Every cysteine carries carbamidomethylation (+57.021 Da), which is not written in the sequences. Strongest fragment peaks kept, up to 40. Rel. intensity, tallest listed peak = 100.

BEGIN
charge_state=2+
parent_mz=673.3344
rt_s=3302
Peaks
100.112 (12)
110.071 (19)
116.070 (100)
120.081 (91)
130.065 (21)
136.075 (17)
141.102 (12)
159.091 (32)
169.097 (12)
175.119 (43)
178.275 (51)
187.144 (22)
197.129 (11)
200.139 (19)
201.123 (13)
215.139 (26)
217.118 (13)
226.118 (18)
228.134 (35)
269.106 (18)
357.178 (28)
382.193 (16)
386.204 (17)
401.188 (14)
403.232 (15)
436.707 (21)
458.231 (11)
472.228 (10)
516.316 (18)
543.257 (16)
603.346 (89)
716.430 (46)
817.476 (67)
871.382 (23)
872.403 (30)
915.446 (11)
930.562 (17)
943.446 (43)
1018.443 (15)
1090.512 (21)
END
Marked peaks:
116.070 y1 +P
215.139 y2 +V
269.106 b2 +MH
382.193 b3 +I
871.382 b7
1018.443 b8 +F
197.129 y2-H2O
110.071 immonium H
120.081 immonium F
Ranked matches:
  MHITLCDFIVP, 0.99
Mods: only the fixed ones
Theoretical neutral mass: 1344.6570 Da
Precursor mass error: -2.1 ppm
Share of listed intensity explained: 29%
Bonds covered: 6 of 10
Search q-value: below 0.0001
Protein match: Metalloproteinase inhibitor 2 (TIMP2, P16035)
Location: 122-132
Organism: Homo sapiens
Precursor neutral mass: 1344.654 Da
Order not shown by the fragments: M1-H2, T4-D7

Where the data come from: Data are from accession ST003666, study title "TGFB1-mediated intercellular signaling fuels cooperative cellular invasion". The sample was obtained from Homo sapiens. Sample conditions: material: conditioned medium; strain: follower subpopulation. Digest: trypsin. Spectra were recorded on Thermo Orbitrap Fusion Lumos Tribrid using HCD fragmentation.